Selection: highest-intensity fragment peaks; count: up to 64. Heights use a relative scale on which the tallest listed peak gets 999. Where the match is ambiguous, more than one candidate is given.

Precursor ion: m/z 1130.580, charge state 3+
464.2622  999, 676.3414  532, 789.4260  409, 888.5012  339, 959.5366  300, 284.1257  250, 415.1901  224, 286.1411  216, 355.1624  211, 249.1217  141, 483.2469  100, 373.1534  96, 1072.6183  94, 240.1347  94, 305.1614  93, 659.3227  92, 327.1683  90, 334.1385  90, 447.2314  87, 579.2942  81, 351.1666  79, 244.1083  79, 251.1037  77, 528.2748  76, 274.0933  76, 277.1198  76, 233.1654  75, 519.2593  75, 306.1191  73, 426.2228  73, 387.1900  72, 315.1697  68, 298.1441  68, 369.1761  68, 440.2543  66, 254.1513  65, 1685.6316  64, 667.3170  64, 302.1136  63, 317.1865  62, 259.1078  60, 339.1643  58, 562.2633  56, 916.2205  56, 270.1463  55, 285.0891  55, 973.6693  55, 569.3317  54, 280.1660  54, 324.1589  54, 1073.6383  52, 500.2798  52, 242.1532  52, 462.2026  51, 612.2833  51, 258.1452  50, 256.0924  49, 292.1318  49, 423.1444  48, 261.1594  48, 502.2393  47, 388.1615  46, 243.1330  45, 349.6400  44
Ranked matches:
#1 LEDGLFEGLGSLWDLNLGWNSLAVLPDAAFR at M+1 (75%)
#2 LEDGLFEGLGSLWDLN[Deamidated]LGWNSLAVLPDAAFR (10%)
A deamidated peptide is hard to tell from a heavier isotope of the unmodified one.
Protein match: Insulin-like growth factor-binding protein complex acid labile subunit (IGFALS, P35858)
Fragment ions (best match): 233.1654 is internal LF-CO, 240.1347 is internal LGS-H2O, 243.1330 is b(2), 244.1083 is internal GW, 258.1452 is internal LGS, 259.1078 is internal FE-H2O, 261.1594 is internal LF, 277.1198 is internal FE, 284.1257 is internal PDA, 286.1411 is internal DGL, 302.1136 is internal WD, 305.1614 is y(2)-NH3, 315.1697 is internal NSL, 334.1385 is internal FEG, 355.1624 is internal PDAA, 387.1900 is a(4), 388.1615 is internal WNS, 415.1901 is b(4), 447.2314 is y(4)-NH3, 464.2622 is y(4), 528.2748 is b(5), 562.2633 is y(5)-NH3, 579.2942 is y(5), 659.3227 is y(6)-NH3, 676.3414 is y(6), 789.4260 is y(7), 888.5012 is y(8), 959.5366 is y(9), 1072.6183 is y(10)

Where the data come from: Origin (species): Homo sapiens. The study asks whether protein cargo in exosomes stays ubiquitylated, by profiling the proteome and ubiquitylation sites of human urinary exosomes. Exosome proteins were fractionated and analysed as a total proteome. Ubiquitin-remnant peptides were enriched by immunoprecipitation to map ubiquitylation sites and linkage types. Experimental condition: material: urinary exosomes. enzyme=trypsin. Fragmentation | HCD.